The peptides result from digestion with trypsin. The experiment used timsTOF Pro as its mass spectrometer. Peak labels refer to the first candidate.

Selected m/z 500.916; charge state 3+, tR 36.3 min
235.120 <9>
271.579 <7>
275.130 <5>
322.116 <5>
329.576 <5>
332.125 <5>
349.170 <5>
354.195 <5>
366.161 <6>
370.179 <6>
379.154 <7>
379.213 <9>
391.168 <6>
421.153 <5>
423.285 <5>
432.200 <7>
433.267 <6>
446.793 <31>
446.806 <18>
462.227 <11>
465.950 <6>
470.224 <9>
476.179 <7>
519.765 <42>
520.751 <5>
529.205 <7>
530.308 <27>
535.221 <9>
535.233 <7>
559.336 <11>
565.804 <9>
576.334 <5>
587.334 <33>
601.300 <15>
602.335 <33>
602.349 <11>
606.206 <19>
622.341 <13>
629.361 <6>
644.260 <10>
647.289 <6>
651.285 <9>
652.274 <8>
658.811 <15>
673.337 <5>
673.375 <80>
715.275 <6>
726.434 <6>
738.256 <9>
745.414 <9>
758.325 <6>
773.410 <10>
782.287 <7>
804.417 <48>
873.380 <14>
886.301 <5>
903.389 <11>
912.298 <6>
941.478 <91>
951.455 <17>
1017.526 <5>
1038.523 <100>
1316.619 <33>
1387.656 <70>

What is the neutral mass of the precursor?
(m/z − 1.00728) × 3 = 1499.726 Da.

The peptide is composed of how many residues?
Number of residues: 13.

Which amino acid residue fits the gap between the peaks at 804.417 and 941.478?
With a residue mass of 137.059, histidine (H) matches the gap of 137.061.

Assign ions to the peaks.
1038.523 (y(9)); 941.478 (y(8)); 673.375 (y(6)); 1387.656 (y(12)); 804.417 (y(7)); 519.765 (y(9)(2+)); 602.335 (y(5)); 1316.619 (y(11)); 601.300 (y(10)(2+)); 658.811 (y(11)(2+)); 235.120 (internal PH); 366.161 (internal PHM); 349.170 (b(6)(2+))

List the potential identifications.
LADYPHMAAWIGR
Estimated probability: 0.99
Could also be: none

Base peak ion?
At m/z 1038.523: y(9), corresponding to the last 9 residues (PHMAAWIGR), charge 1+.

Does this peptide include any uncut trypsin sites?
Missed sites: 0.

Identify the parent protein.
glutathione transferase (CCNA_03185, A0A0H3CBN5), residues 175 to 187.